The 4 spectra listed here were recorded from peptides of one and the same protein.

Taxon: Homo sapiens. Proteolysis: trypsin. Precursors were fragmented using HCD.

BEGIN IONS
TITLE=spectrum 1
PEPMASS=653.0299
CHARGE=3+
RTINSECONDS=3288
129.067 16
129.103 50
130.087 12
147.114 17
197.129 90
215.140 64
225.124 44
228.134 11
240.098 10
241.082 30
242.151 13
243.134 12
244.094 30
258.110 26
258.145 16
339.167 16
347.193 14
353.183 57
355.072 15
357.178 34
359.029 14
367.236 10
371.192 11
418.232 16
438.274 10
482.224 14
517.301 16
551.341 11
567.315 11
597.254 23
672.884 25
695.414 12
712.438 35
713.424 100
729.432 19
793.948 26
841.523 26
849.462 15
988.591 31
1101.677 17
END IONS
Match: ELQELNELFKPVVAAQ(+0.98)K (prob. 0.99)
Assignments: 713.424 y7; 197.129 int(PV); 215.140 a2; 353.183 b3-H2O; 129.103 y1-H2O; 225.124 b2-H2O; 357.178 int(ELN); 988.591 y9; 244.094 int(NE); 258.110 int(QE); 793.948 y14++; 841.523 y8; 672.884 y12++; 729.432 y13++; 1101.677 y10; 147.114 y1; 258.145 y2-H2O; 517.301 y5; 418.232 y4; 339.167 int(ELN-H2O); 849.462 y15-NH3++; 482.224 b4-H2O; 347.193 y3; 242.151 int(LQ); 243.134 b2; 130.087 y1-NH3; 228.134 int(LN); 567.315 int(PVVAAQ(+0.98)); 371.192 b3; 551.341 y10++; 438.274 int(PVVAA); 240.098 int(QE-H2O); 367.236 int(PVVA)

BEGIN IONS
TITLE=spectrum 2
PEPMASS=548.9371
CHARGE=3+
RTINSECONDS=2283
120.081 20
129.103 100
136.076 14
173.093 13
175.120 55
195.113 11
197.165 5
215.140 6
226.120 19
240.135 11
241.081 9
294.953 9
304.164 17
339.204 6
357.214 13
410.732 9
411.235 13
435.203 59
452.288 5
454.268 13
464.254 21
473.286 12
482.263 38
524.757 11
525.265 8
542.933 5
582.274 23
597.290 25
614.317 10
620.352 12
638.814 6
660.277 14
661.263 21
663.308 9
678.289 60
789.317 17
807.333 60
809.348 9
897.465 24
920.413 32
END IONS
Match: (-17.03)-QEKIDKLEQDMER (prob. 0.99)
Assignments: 807.333 y6; 678.289 y5; 435.203 y3; 175.120 y1; 482.263 b4; 920.413 y7; 597.290 b5; 582.274 y9++; 464.254 b4-H2O; 661.263 y5-NH3; 789.317 y6-H2O; 304.164 y2; 660.277 y5-H2O; 454.268 a4; 357.214 int(KID); 524.757 y8++; 410.732 b7-H2O++; 241.081 b2; 638.814 y10++; 542.933 p-H2O+++

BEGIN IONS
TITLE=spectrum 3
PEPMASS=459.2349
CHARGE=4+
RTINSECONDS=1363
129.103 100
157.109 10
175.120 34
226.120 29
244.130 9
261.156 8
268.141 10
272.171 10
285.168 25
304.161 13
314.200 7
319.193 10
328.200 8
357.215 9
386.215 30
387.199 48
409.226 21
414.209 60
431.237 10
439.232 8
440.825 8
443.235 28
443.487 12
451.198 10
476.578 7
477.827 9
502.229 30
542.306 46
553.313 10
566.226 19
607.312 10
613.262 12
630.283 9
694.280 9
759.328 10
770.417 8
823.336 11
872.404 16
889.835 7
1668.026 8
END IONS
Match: RQEKIDKLEQDM(+15.99)ER (prob. 0.99)
Assignments: 414.209 b3; 387.199 y3-CH4SO; 542.306 b4; 175.120 y1; 386.215 a3; 502.229 y4-CH4SO; 443.235 p-CH4SO++++; 285.168 b2; 566.226 y4; 304.161 y2; 443.487 p-CH4SO++++ iso1; 823.336 y6; 319.193 b5-H2O++; 268.141 b2-NH3; 759.328 y6-CH4SO; 451.198 y3; 157.109 y1-H2O; 630.283 y5-CH4SO; 694.280 y5; 357.215 int(KID); 770.417 b6; 328.200 b5++

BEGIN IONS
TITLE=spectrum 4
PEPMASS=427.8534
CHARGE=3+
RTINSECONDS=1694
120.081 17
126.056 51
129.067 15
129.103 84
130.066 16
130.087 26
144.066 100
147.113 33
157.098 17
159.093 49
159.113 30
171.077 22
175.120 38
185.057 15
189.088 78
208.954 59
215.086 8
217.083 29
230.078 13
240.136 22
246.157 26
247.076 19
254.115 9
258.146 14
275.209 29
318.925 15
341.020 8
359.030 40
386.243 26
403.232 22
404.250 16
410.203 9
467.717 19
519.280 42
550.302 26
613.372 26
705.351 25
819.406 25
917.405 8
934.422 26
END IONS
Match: DTMDNWDEKK (prob. 0.99)
Assignments: 129.103 y1-H2O; 189.088 a2; 159.093 imm. W; 519.280 y4; 147.113 y1; 275.209 y2; 217.083 b2; 934.422 y7; 130.087 y1-NH3; 386.243 y3-H2O; 705.351 y5; 819.406 y6; 467.717 y7++; 404.250 y3; 410.203 y6++; 917.405 y7-NH3

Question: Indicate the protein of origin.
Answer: Zinc finger CCCH domain-containing protein 15 (ZC3H15, Q8WU90).

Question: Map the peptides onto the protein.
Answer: ELQELNELFKPVVAAQK (77-93), DTMDNWDEKK (148-157), RQEKIDKLEQDMER (263-276), QEKIDKLEQDMER (264-276).

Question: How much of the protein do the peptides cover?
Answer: covered=41; length=426 residues; coverage=10%